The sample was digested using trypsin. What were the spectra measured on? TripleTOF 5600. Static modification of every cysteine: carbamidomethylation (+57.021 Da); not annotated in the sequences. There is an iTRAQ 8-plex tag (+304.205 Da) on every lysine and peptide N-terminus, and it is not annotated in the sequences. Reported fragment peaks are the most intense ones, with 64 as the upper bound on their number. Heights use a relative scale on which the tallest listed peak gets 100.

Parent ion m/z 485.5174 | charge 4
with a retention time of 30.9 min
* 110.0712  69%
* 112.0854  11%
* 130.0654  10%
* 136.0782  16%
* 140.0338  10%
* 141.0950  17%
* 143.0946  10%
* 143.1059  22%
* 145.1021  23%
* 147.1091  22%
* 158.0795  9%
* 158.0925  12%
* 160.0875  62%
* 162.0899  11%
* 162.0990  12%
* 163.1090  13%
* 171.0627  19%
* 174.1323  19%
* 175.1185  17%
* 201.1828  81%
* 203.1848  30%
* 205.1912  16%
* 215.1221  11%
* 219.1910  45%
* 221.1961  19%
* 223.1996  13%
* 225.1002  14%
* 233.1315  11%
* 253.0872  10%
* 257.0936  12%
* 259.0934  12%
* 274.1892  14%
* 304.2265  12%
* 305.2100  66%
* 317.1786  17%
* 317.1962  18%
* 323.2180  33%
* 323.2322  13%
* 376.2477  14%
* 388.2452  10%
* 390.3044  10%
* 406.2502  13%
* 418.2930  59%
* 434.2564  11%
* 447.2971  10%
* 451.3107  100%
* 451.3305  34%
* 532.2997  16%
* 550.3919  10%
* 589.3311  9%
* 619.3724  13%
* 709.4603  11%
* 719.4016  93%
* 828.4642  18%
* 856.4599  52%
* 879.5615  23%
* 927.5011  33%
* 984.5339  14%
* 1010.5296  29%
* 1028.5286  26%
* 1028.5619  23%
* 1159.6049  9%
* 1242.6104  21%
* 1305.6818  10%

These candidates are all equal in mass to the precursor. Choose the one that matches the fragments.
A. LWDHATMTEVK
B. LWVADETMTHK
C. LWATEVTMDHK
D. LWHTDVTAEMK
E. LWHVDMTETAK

Select A (LWDHATMTEVK). The counts of b and y ions that match are 8 for A, 2 for B, 2 for C, 2 for D and 3 for E.

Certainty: confident
Matched peaks: imm(H) (110.0712); tag ion (305.2100); a1 (390.3044); b1 (418.2930); y1 (451.3107); y2 (550.3919); b3 (719.4016); a4 (828.4642); b4 (856.4599); b5 (927.5011); b6-H2O (1010.5296); b6 (1028.5619); b7 (1159.6049); b8-H2O (1242.6104)